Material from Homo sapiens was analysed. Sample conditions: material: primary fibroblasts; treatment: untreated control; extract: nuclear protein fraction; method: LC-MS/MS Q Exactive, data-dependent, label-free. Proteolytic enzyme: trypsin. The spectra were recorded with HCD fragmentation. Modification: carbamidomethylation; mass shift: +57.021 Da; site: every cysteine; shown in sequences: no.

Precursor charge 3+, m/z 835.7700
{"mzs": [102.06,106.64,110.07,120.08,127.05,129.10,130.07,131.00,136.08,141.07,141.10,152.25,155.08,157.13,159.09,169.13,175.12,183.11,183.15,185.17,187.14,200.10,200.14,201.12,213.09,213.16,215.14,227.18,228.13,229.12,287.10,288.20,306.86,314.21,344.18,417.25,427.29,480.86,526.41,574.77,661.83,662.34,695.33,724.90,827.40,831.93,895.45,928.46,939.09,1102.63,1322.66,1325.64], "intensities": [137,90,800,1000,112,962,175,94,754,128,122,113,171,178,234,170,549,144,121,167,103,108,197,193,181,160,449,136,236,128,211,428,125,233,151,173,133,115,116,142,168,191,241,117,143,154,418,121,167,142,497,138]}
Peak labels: immonium E at 102.06, immonium Y at 136.08, y1 at 175.12, b3 at 287.10, y2 at 288.20, int. TLV at 314.21, int. LET at 344.18, y3 at 417.25, int. TLVL at 427.29, y11^2 at 661.83, y11^2 13C at 662.34, y5 at 695.33, y14^2 at 831.93, y7 at 895.45, y11 at 1322.66
Possible identities: {"GDNLETLVLLNPSDKSLYDELR at M+1": "good"}
Elemental formula: C109H178N28O39
Cleavages seen: 8 of 21
From protein: Microtubule-associated protein 1S (MAP1S, Q66K74)
Position in protein: 82-103
Protein's organism: Homo sapiens
Observed mass: 2504.288 Da (M+1 peak)
Residues the ladder does not order: G1-N3, L4-V8, L9-N11, P12-K15, S16-L17, Y18-D19